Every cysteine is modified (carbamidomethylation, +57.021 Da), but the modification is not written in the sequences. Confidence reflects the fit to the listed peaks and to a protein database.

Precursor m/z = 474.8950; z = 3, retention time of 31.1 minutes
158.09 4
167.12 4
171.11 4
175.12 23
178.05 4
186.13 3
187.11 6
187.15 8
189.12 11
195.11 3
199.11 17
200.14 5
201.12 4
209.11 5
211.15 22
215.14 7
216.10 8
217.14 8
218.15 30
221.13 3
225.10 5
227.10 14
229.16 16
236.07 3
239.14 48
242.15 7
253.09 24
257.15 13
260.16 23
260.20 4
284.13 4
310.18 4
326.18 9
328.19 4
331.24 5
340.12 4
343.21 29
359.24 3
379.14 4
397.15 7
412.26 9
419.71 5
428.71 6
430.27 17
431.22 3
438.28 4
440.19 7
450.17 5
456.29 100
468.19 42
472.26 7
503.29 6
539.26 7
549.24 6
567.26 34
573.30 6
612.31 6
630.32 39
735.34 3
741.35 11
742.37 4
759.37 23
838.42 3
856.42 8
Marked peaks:
y1+ +R: 175.12
y3+ +PA: 343.21
y4+ +E: 472.26
y5+ +T: 573.30
y6+ +G: 630.32
y7+ +E: 759.37
y8+ +P: 856.42
y8++: 428.71
b2+ +DH: 253.09
b3+ +S: 340.12
b4+ +G: 397.15
b5+ +A: 468.19
b6+ +V: 567.26
y1-NH3+: 158.09
y3-NH3+: 326.18
y6-H2O+: 612.31
y7-H2O+: 741.35
y8-H2O+: 838.42
y8-H2O++: 419.71
b4-H2O+: 379.14
b5-H2O+: 450.17
b6-H2O+: 549.24
a2+: 225.10
a5+: 440.19
a6+: 539.26
int. AV: 171.11
int. PE-CO: 199.11
int. SGA: 216.10
int. PE: 227.10
int. PEG: 284.13
Leading candidate: DHSGAVPEGTEPAR
Confidence in the match: secure
Close rivals: none in contention
Monoisotopic mass: 1421.6535 Da; Bonds covered: 11 of 13; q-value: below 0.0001; Precursor neutral mass: 1421.663 Da

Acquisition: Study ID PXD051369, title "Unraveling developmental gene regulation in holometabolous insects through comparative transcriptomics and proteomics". The specimen is from Bombyx mori. Conditions of this sample: material: whole animal; time: egg, freshly laid (white); stage: egg. The peptides result from digestion with trypsin. Tandem mass spectra were obtained on Orbitrap Exploris 480 by means of HCD fragmentation.